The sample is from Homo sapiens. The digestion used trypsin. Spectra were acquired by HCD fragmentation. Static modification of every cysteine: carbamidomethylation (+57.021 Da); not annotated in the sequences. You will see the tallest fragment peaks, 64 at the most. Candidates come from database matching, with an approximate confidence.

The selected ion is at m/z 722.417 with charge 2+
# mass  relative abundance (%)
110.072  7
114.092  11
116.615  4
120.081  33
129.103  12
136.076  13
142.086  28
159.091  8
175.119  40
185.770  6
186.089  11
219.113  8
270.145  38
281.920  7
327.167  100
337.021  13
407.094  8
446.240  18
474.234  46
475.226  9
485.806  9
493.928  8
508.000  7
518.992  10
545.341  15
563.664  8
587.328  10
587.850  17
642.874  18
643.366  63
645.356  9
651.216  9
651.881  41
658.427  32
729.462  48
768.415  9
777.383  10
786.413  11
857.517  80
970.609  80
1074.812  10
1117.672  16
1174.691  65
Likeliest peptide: [+42.0106]-VQGFLQALELKR, probability 99%
Share of listed intensity explained: 82%; Bonds covered: 9 of 11; From protein: Dehydrodolichyl diphosphate synthase complex subunit DHDDS (DHDDS, Q86SQ9); Residues: 310-321; Measured neutral mass: 1442.819 Da
Matched peaks:
- 114.092: a1
- 120.081: imm F
- 142.086: b1
- 175.119: y1
- 186.089: int QG
- 270.145: b2
- 327.167: b3
- 446.240: a4
- 474.234: b4
- 485.806: y8 2+
- 545.341: y4
- 587.850: y10 2+
- 642.874: y11-H2O 2+
- 643.366: y11-NH3 2+
- 651.881: y11 2+
- 658.427: y5
- 729.462: y6
- 786.413: b7
- 857.517: y7
- 970.609: y8
- 1117.672: y9
- 1174.691: y10